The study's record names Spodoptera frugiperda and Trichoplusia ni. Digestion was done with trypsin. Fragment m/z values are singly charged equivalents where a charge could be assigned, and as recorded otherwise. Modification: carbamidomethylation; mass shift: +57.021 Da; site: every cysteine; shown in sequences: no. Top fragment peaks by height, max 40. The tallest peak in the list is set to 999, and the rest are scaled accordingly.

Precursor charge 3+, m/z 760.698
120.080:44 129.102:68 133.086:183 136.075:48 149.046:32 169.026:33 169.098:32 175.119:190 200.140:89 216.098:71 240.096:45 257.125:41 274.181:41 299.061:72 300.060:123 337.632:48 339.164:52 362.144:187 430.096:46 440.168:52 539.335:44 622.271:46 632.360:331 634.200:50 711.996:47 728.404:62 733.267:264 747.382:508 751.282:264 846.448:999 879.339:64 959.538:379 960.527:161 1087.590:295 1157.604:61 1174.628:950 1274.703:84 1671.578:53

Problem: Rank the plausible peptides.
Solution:
#1 EM(+15.99)NM(+15.99)NVQQVSQLVDNMLVR 99%

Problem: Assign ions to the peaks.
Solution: 175.119 [y1+], 216.098 [internal SQ], 257.125 [internal QQ], 632.360 [y5+], 634.200 [b5-H2O+], 733.267 [b6-H2O+], 747.382 [y6+], 751.282 [b6+], 846.448 [y7+], 879.339 [b7+], 959.538 [y8+], 1087.590 [y9+], 1157.604 [y10-NH3+], 1174.628 [y10+]

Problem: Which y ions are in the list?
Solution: y1, y5, y6, y7, y8, y9 and y10.